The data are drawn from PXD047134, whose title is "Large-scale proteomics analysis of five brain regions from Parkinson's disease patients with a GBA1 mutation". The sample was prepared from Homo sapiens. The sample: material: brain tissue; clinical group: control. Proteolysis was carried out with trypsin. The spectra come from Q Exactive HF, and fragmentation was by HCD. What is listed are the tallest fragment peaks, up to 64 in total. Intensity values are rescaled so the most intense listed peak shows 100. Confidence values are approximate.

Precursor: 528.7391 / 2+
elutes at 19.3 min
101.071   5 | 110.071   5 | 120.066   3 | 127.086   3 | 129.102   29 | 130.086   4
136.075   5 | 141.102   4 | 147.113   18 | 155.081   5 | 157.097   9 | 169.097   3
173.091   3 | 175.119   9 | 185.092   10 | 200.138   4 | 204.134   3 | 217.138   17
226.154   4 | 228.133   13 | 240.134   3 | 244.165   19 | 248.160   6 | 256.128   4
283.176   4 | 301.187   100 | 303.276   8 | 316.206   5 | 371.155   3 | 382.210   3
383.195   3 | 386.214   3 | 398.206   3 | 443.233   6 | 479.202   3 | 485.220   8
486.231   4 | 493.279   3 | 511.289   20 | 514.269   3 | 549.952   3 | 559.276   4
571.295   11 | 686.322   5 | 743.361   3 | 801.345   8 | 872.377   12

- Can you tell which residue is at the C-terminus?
  It is arginine (R).

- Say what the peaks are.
  y1 +R: 175.119
y4 +PGG: 386.214
y5 +G: 443.233
y6 +A: 514.269
y7 +G: 571.295
y8 +D: 686.322
y9 +D: 801.345
y10 +A: 872.377
y11++ +P: 485.220
b2 +SP: 185.092
b3 +A: 256.128
b4 +D: 371.155
a2: 157.097
a3: 228.133

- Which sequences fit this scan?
  1) SPADDGAGPGGR [very strong, 99%]

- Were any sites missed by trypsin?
  No missed cleavages.

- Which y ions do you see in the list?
  y1, y4, y5, y6, y7, y8, y9, y10 and y11.